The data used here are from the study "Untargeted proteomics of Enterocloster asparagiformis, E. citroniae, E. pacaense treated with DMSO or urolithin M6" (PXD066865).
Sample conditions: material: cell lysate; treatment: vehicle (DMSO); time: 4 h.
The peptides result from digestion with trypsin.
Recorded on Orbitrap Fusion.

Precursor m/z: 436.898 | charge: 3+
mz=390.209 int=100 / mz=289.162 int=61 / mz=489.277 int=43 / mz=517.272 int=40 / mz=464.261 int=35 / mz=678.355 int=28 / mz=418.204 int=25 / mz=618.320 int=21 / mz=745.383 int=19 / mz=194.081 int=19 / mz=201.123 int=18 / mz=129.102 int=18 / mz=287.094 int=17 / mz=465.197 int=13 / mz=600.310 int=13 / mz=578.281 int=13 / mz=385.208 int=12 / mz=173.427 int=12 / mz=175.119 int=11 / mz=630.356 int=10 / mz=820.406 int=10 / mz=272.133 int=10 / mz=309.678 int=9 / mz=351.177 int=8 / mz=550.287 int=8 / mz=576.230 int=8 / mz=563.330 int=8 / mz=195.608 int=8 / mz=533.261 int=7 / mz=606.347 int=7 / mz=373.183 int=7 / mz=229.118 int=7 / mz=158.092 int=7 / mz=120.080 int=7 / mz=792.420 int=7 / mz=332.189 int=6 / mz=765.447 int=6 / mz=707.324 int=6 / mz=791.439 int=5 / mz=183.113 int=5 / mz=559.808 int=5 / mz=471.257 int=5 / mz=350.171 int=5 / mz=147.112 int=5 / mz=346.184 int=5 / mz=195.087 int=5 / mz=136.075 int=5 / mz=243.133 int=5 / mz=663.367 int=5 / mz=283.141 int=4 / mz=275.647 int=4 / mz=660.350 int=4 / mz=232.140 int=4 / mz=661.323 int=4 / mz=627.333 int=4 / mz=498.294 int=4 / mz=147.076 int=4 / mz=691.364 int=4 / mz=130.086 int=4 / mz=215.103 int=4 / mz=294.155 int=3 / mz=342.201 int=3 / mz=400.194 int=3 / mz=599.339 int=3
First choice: YK(cm)DILEVTGGR (75%)
Peak assignments: 175.119 [y1 +R] | 232.140 [y2 +G] | 289.162 [y3 +G] | 390.209 [y4 +T] | 195.608 [y4^2] | 489.277 [y5 +V] | 618.320 [y6 +E] | 350.171 [b2 +YK(cm)] | 465.197 [b3 +D] | 578.281 [b4 +I] | 691.364 [b5 +L] | 346.184 [b5^2] | 820.406 [b6 +E] | 158.092 [y1-17] | 272.133 [y3-17] | 373.183 [y4-17] | 600.310 [y6-18] | 471.257 [y9-18^2] | 550.287 [a4] | 663.367 [a5] | 183.113 [int. VT-18] | 201.123 [int. VT] | 229.118 [int. DI] | 243.133 [int. LE] | 342.201 [int. DIL] | 136.075 [imm(Y)]